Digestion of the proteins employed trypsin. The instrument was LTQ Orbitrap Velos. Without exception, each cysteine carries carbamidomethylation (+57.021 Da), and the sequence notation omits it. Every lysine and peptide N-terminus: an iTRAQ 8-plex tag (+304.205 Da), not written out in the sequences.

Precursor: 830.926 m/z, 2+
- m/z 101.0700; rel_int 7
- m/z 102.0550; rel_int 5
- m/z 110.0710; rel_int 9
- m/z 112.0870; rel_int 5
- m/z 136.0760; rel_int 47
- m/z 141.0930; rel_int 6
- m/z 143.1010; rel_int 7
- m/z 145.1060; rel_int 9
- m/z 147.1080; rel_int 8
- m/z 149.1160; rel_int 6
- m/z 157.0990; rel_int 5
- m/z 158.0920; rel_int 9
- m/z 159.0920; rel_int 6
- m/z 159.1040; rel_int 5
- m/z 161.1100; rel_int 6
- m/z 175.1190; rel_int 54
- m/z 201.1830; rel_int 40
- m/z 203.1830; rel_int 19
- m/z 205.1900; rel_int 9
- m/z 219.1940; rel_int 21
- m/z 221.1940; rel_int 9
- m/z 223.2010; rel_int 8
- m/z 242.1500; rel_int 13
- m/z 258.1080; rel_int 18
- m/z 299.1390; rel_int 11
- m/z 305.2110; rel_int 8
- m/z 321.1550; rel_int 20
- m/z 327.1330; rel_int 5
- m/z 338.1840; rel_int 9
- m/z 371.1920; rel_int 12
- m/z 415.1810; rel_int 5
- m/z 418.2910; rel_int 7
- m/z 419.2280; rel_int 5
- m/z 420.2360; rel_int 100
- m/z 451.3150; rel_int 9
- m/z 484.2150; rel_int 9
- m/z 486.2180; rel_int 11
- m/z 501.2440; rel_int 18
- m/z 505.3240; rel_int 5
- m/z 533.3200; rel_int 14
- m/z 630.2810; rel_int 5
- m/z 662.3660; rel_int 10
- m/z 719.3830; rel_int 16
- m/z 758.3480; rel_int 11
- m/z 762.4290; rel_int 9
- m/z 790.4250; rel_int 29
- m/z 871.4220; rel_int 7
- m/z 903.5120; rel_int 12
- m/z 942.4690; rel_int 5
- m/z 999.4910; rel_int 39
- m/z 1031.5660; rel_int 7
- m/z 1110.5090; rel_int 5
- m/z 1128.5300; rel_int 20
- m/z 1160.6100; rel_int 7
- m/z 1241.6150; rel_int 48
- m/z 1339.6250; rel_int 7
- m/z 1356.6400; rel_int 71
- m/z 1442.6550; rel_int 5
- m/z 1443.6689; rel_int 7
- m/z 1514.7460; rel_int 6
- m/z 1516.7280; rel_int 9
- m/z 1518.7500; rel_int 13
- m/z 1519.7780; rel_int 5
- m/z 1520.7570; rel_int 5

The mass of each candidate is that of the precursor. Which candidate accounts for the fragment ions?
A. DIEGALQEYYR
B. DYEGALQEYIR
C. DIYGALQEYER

The answer is A, DIEGALQEYYR.

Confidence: very high
Matched peaks: 101.0700: immonium Q; 102.0550: immonium E; 112.0870: immonium R-NH3; 136.0760: immonium Y; 158.0920: y(1)-NH3; 175.1190: y(1); 242.1500: int LQ; 258.1080: int QE; 299.1390: int YY-CO; 305.2110: whole tag; 321.1550: y(2)-NH3; 327.1330: int YY; 338.1840: y(2); 371.1920: int LQE; 420.2360: b(1); 484.2150: y(3)-NH3; 501.2440: y(3); 505.3240: a(2); 533.3200: b(2); 630.2810: y(4); 662.3660: b(3); 719.3830: b(4); 758.3480: y(5); 762.4290: a(5); 790.4250: b(5); 871.4220: y(6); 903.5120: b(6); 942.4690: y(7); 999.4910: y(8); 1031.5660: b(7); 1110.5090: y(9)-H2O; 1128.5300: y(9); 1160.6100: b(8); 1241.6150: y(10)